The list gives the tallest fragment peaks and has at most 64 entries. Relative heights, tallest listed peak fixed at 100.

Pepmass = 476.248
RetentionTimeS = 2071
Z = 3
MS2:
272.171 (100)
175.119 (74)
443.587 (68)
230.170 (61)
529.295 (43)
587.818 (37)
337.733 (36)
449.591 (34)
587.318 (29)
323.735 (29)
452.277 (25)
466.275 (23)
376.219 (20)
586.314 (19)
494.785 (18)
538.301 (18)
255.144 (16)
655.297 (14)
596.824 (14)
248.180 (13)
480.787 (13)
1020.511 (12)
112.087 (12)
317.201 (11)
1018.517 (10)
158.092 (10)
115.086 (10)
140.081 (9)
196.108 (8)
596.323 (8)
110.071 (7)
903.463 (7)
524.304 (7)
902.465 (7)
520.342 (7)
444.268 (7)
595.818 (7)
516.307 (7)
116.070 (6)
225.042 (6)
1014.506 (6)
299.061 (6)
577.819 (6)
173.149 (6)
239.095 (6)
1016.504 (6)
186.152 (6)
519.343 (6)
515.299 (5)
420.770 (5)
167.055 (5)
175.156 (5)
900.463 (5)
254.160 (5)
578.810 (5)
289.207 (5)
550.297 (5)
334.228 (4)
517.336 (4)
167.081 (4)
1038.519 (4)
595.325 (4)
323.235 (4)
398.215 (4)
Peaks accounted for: Imm-R-NH3 = 112.087, y1-NH3 = 158.092, y1 = 175.119, cleaved tag = 230.170, y2-H2O = 254.160, y2-NH3 = 255.144, y2 = 272.171, a1 = 289.207, b1 = 317.201, b2²⁺ = 337.733, y4-H3PO4 = 398.215, prec-H3PO4³⁺ = 443.587, b4²⁺ = 466.275, b5²⁺ = 494.785, b6-H3PO4²⁺ = 529.295, b7-H3PO4²⁺ = 577.819, y6-H3PO4 = 655.297
Match: [TMT6plex]-SK[TMT6plex]PC[Carbamidomethyl]GS[Phospho]PR - 0.99
Molecular formula: C51[13C]8H102N15[15N]2O19PS
Neutral mass: 1425.722 Da
Stretches of unproven order: P3-C4

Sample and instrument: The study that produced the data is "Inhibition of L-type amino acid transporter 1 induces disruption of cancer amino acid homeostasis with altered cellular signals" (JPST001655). The sample analysed here came from Homo sapiens. Conditions of this sample: material: biliary tract cancer cells; strain: KKU-100; time: 15 min; extract: Fe(III)-IMAC phosphopeptide enrichment. Proteolysis was carried out with trypsin. Which instrument? Q Exactive.